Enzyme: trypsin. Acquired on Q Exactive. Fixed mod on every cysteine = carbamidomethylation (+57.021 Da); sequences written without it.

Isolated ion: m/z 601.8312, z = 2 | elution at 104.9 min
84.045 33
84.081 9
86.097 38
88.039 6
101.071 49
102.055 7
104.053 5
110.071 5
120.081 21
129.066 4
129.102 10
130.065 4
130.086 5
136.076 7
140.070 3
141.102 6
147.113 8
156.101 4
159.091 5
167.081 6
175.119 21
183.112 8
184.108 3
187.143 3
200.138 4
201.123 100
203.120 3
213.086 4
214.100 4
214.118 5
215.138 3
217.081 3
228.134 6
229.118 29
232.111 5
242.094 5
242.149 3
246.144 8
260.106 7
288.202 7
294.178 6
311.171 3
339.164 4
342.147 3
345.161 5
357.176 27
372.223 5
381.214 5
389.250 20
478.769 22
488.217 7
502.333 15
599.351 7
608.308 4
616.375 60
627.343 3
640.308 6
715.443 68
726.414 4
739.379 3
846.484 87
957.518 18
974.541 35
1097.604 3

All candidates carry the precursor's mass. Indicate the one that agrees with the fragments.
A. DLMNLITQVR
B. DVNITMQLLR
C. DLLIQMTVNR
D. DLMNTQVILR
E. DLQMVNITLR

The peptide is DLQMVNITLR (E).

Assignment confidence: almost certain, 99%
Assigned peaks: 201.123: a2 | 846.484: y7 | 715.443: y6 | 616.375: y5 | 101.071: imm. Q | 86.097: imm. L/I | 974.541: y8 | 84.045: imm. Q-NH3 | 229.118: b2 | 357.176: b3 | 478.769: y8-H2O++ | 175.119: y1 | 389.250: y3 | 957.518: y8-NH3 | 502.333: y4 | 260.106: internal QM | 288.202: y2 | 488.217: b4 | 599.351: y5-NH3 | 88.039: a1 | 228.134: internal NI | 372.223: y3-NH3 | 214.118: internal VN | 232.111: internal QM-CO | 104.053: imm. M | 345.161: internal MVN | 339.164: b3-H2O | 200.138: internal NI-CO | 242.149: internal LQ | 215.138: internal IT | 187.143: internal IT-CO